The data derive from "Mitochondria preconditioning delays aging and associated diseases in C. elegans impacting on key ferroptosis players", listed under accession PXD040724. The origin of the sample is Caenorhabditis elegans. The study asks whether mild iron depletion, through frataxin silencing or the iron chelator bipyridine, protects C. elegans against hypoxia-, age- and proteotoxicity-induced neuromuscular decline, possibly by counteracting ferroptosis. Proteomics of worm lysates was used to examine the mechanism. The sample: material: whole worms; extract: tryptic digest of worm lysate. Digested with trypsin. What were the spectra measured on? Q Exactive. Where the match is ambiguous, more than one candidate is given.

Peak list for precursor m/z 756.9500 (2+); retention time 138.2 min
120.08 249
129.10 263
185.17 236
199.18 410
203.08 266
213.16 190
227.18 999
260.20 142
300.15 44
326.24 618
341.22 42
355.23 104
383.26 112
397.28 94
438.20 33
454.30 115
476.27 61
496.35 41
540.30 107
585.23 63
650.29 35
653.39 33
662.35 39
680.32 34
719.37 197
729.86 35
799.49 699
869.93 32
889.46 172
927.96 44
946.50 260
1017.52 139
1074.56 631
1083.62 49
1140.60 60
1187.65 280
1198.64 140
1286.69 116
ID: ILVIGAGGIGC[Carbamidomethyl]ELLK
Posterior probability: 0.65
Not ruled out: ILVIGAGGLGC[Carbamidomethyl]ELLK [0.25]
Observed mass: 1511.885 Da
Ions assigned, assuming the first:
227.18 → b2
1074.56 → y11
326.24 → b3
199.18 → a2
1187.65 → y12
129.10 → y1-H2O
946.50 → y9
185.17 → int LV-CO
719.37 → y6
213.16 → int LV
260.20 → y2
383.26 → int LVIG
1140.60 → b12
341.22 → int VIGA
496.35 → b5
662.35 → y5